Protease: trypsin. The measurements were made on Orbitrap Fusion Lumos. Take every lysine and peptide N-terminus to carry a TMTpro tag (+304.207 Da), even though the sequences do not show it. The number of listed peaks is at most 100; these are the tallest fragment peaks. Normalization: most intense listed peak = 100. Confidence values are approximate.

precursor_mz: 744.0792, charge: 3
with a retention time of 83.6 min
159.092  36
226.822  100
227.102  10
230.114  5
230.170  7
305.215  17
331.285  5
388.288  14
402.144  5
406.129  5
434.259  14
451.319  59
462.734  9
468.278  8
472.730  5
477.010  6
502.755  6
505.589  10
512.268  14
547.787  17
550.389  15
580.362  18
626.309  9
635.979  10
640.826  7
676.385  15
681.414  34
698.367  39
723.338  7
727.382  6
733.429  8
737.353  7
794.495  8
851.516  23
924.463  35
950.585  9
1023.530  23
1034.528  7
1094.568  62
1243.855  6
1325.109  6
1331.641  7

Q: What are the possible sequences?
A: YTEPEVAWVGLTEK, probability 99%

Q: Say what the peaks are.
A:
  159.092 immonium W
  227.102 int(EP)
  305.215 cleaved tag
  451.319 y1
  468.278 b1
  580.362 y2
  681.414 y3
  698.367 b3
  794.495 y4
  851.516 y5
  924.463 b5
  950.585 y6
  1023.530 b6
  1094.568 b7